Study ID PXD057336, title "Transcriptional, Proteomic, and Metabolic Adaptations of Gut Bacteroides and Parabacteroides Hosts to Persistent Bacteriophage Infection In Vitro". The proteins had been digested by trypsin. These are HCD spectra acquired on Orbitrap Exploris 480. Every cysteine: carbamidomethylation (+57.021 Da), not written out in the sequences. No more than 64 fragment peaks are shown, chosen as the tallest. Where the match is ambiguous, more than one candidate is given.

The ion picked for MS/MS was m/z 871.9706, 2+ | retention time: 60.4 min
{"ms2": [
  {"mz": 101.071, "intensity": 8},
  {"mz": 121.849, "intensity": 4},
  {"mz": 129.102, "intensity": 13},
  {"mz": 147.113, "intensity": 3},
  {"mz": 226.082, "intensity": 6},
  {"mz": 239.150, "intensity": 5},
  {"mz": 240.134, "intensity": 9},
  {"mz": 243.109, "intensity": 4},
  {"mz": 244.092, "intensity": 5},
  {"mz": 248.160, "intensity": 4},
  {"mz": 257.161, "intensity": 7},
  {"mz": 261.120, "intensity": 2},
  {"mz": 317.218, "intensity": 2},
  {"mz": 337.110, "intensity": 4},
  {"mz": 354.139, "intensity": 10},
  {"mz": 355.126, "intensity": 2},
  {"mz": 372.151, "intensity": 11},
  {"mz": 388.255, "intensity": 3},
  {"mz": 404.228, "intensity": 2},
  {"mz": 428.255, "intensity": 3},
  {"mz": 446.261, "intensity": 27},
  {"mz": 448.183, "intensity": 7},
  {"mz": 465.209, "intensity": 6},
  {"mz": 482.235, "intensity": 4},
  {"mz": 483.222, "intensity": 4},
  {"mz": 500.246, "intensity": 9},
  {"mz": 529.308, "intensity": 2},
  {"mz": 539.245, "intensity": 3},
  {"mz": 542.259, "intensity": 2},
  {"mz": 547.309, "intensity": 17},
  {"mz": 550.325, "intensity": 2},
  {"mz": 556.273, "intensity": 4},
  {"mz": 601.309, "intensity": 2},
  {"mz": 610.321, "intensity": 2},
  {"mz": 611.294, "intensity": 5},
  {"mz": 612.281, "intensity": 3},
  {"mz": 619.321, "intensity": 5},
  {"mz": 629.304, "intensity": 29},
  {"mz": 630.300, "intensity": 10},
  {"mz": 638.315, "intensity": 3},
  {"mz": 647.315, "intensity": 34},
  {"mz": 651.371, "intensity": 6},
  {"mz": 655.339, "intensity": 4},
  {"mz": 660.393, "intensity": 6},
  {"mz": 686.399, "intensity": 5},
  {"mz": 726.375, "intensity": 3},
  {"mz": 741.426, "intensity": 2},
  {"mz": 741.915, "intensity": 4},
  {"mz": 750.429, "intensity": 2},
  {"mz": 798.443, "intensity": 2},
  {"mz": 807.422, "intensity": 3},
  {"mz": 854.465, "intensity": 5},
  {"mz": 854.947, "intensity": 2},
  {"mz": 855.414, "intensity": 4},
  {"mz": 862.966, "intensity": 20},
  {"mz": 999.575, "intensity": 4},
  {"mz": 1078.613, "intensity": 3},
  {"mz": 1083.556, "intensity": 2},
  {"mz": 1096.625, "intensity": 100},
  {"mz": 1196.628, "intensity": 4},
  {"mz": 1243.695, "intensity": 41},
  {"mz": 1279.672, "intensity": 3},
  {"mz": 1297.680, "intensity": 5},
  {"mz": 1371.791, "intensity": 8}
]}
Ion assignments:
147.113,y(1)
248.160,y(2)
446.261,y(4)
547.309,y(5)
660.393,y(6)
999.575,y(9)
1096.625,y(10)
1243.695,y(11)
1371.791,y(12)
686.399,y(12)(2+)
750.429,y(13)(2+)
244.092,b(2)
372.151,b(3)
500.246,b(4)
647.315,b(5)
1083.556,b(9)
1196.628,b(10)
1297.680,b(11)
129.102,y(1)-H2O
428.255,y(4)-H2O
1078.613,y(10)-H2O
741.426,y(13)-H2O(2+)
741.915,y(13)-NH3(2+)
798.443,y(14)-H2O(2+)
226.082,b(2)-H2O
354.139,b(3)-H2O
355.126,b(3)-NH3
482.235,b(4)-H2O
483.222,b(4)-NH3
629.304,b(5)-H2O
1279.672,b(11)-H2O
619.321,a(5)
862.966,p-H2O(2+)
243.109,NQ internal
257.161,QK internal
404.228,QKF internal
550.325,PEPII internal
651.371,PEPIIT internal
101.071,Q immonium
Proposed peptide: ENQKFPEPIITPTTK [0.99]
Mods: none
Molecular formula: C79H127N19O25
Share of listed intensity explained: 81%
Bonds covered: 10 of 14
Source protein: Phosphoribosylaminoimidazole-succinocarboxamide synthase (purC, A0A139LFQ4)
Neutral mass: 1741.927 Da